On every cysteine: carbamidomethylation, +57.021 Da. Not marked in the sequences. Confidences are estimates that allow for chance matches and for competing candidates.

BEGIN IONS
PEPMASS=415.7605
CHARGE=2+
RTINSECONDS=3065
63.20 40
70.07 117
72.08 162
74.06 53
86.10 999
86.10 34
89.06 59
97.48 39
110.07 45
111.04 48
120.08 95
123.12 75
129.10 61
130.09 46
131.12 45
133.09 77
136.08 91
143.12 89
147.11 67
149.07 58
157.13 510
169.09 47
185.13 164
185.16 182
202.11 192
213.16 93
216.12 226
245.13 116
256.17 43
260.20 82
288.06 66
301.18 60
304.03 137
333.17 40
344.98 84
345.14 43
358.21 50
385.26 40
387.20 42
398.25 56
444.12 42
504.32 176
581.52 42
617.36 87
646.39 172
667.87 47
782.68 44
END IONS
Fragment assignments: y1 +K at 147.11; y2 +L at 260.20; y4 +PF at 504.32; y6 +AA at 646.39; b2 +AL at 185.13; b3 +A at 256.17; y1-18 at 129.10; y1-17 at 130.09; a2 at 157.13; internal PF at 245.13; internal PFL at 358.21; internal AAPF at 387.20; immonium P at 70.07; immonium L/I at 86.10; immonium F at 120.08
Call: ALAAPFLK
Chance of being right: 0.98
Molecular formula: C41H67N9O9 | Theoretical neutral mass: 829.5062 Da | Error: +0.3 ppm | Matched intensity: 53% | Bonds covered: 5 of 7 | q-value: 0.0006 | Protein match: Importin-beta N-terminal domain-containing protein (TGME49_253730, A0A125YVZ6) | Protein's organism: Toxoplasma gondii | Measured neutral mass: 829.506 Da | Residues the ladder does not order: A1-L2, P5-F6

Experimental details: Derived from Toxoplasma gondii. The proteins underwent trypsin digestion. Instrument of acquisition: Q Exactive HF.